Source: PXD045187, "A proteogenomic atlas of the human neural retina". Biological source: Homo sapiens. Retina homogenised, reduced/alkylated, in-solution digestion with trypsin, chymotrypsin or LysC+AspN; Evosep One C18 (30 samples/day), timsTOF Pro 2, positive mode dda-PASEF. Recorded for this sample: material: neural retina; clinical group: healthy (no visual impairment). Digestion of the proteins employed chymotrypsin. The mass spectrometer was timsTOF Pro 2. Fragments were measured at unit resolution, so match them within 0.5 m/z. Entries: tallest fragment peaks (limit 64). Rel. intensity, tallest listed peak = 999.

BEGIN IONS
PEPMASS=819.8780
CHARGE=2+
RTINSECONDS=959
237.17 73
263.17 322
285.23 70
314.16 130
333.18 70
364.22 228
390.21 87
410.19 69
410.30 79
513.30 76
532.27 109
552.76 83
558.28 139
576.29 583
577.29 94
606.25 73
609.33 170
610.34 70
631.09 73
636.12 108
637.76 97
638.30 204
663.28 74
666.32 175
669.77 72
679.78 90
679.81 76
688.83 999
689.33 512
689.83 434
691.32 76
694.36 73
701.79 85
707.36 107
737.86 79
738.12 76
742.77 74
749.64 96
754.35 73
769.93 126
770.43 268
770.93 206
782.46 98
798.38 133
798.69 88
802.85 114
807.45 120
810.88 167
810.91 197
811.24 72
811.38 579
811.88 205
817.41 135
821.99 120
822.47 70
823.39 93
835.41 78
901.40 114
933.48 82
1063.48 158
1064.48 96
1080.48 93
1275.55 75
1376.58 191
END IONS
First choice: VHRDTPENNPDTPF
Certainty: 0.99
Could also be: -
Mods: none; Chemical formula: C70H103N21O25; Calculated monoisotopic mass: 1637.7434 Da; Error: -1.2 ppm; Explained intensity: 51%; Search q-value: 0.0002; Protein: NADH dehydrogenase [ubiquinone] flavoprotein 2, mitochondrial (NDUFV2, P19404)
Fragment assignments: 688.83 = b12²⁺; 576.29 = y5; 689.33 = b6-NH3; 263.17 = y2; 770.43 = y13²⁺; 364.22 = y3; 638.30 = b11²⁺; 810.91 = p-H2O²⁺; 1376.58 = b12; 609.33 = b5; 1063.48 = b9; 558.28 = y5-H2O; 817.41 = b7-H2O; 807.45 = a7; 532.27 = b9²⁺; 1064.48 = b9 13C; 577.29 = y5 13C; 701.79 = y12²⁺; 933.48 = y8; 835.41 = b7; 1275.55 = b11; 237.17 = b2; 610.34 = b5 13C